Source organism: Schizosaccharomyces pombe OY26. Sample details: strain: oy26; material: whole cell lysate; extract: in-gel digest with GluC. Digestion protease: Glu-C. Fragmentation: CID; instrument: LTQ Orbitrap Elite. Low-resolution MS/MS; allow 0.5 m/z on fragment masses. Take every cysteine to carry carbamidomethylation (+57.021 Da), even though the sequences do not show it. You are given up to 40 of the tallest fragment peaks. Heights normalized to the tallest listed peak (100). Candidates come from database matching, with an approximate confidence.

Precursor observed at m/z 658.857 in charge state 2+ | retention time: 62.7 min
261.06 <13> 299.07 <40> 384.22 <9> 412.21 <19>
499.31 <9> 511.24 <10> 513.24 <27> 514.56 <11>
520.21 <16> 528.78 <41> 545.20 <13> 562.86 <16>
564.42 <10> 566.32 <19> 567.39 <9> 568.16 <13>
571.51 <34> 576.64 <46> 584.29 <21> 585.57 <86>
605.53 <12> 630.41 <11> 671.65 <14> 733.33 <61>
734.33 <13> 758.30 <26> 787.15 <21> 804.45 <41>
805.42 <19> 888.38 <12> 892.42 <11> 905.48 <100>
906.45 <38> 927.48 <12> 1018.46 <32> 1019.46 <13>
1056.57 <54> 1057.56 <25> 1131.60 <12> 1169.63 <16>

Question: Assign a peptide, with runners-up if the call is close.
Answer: GQLITASKQELE
Certainty: secure, 99%

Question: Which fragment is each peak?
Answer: y2 (261.06), b3 (299.07), a4 (384.22), b4 (412.21), b5 (513.24), b10^2+ (528.78), b6-H2O or y10^2+ (566.32), b6 (584.29), b11^2+ (585.57), y11^2+ (630.41), y6 (733.33), y6 13C (734.33), y7 (804.45), y7 13C (805.42), y8-NH3 (888.38), y8 (905.48), y8 13C (906.45), b9 (927.48), y9 (1018.46), y9 13C (1019.46), b10 (1056.57), b10 13C (1057.56), y10 (1131.60), b11 (1169.63)